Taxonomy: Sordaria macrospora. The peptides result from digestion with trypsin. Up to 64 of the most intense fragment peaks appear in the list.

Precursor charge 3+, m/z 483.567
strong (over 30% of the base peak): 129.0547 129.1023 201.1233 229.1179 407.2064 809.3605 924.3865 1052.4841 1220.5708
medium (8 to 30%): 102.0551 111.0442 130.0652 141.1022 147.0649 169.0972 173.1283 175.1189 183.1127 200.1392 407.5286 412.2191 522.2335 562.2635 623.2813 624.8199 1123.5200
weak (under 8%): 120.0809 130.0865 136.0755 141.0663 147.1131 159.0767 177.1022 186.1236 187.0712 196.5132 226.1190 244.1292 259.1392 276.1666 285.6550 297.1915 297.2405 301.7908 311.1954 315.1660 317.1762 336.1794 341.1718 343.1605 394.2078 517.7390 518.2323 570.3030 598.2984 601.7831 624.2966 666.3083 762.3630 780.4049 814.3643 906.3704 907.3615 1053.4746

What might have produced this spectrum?
VEPAKDWTDMTR
ID confidence: 99%

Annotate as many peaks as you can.
mz,ion
102.0551,imm. E
141.1022,PA-CO internal
169.0972,PA internal
175.1189,y1
200.1392,AK internal
201.1233,a2
229.1179,b2
244.1292,KD internal
259.1392,y2-NH3
276.1666,y2
297.1915,PAK internal
315.1660,AKD internal
407.2064,y3
407.5286,y10 3+
412.2191,PAKD internal
517.7390,y8-H2O 2+
518.2323,y8-NH3 2+
522.2335,y4
562.2635,y9 2+
598.2984,PAKDW internal
601.7831,y10-H2O 2+
623.2813,y5
666.3083,y11-H2O 2+
809.3605,y6
906.3704,y7-H2O
907.3615,y7-NH3
924.3865,y7
1052.4841,y8
1123.5200,y9
1220.5708,y10